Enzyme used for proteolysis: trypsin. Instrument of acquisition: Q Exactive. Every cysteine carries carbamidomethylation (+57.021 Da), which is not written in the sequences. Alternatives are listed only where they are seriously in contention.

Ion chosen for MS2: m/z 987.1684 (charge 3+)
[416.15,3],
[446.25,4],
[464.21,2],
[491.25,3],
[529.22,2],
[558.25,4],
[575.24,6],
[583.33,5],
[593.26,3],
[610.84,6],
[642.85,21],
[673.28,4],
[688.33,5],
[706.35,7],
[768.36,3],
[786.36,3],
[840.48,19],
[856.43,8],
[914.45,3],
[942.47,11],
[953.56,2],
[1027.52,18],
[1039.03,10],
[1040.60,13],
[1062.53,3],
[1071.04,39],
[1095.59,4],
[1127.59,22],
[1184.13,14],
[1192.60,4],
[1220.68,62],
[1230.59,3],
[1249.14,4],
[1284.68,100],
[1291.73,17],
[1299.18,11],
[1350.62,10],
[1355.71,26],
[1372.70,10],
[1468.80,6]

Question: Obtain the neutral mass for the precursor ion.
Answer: From (m/z − 1.00728) × 3 we get 2958.483 Da.

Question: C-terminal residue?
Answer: Arginine, i.e. R.

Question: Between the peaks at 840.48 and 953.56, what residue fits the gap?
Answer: Observed difference: 113.08. Matching residue: leucine or isoleucine (L/I). Residue mass: 113.08.

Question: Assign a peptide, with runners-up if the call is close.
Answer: SQFTELISGLGDQDLAPM[+15.9949]SLGLSHSLAR 99%

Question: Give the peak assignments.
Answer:
- 583.33: y5
- 840.48: y8
- 953.56: y9
- 1040.60: y10
- 1284.68: y12
- 642.85: y12++
- 1355.71: y13
- 1468.80: y14
- 942.47: y18++
- 1027.52: y20++
- 1071.04: y21++
- 1127.59: y22++
- 1184.13: y23++
- 1299.18: y25++
- 1372.70: y26++
- 464.21: b4
- 593.26: b5
- 706.35: b6
- 1220.68: y12-CH4SO
- 1291.73: y13-CH4SO
- 1062.53: y21-NH3++
- 1095.59: y22-CH4SO++
- 575.24: b5-H2O
- 688.33: b6-H2O
- 1230.59: b12-H2O
- 491.25: internal-FTEL